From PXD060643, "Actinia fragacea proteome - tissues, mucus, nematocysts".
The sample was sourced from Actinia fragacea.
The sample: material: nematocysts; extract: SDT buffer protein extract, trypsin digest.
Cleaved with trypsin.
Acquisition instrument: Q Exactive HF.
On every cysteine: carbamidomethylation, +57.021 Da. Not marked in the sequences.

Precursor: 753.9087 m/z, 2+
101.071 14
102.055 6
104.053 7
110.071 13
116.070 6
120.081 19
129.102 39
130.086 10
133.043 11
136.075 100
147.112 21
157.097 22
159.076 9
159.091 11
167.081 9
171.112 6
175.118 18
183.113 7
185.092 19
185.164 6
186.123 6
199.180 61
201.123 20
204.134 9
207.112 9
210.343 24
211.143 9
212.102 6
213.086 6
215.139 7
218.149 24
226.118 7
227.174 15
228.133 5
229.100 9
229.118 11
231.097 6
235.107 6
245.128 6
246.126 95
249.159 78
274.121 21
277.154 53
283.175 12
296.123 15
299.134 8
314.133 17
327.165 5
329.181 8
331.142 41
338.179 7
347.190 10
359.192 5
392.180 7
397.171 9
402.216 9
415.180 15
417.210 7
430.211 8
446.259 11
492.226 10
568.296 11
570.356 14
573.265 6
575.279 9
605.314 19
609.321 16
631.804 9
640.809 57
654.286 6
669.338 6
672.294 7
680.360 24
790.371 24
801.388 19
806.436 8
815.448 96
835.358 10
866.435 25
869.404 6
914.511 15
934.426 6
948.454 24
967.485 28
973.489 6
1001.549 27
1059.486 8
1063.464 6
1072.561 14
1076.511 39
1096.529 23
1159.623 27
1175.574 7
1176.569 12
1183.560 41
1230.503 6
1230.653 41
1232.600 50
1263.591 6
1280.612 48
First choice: YLASASVPILDETK
Conf.: 0.99
Also possible: none
Molecular formula: C68H111N15O23
Calculated monoisotopic mass: 1505.7977 Da
Intensity explained: 31%
Cleavages seen: 8 of 13
Measured neutral mass: 1505.803 Da
Marked peaks:
mz,ion
102.055,Imm-E
129.102,y1-H2O
130.086,y1-NH3
136.075,Imm-Y
147.112,y1
249.159,a2
277.154,b2
359.192,y3-H2O
417.210,b4-H2O
492.226,y4
568.296,internal-PILDE
575.279,b6-H2O
605.314,y5
815.448,y7
914.511,y8
1001.549,y9
1159.623,y11
1230.653,y12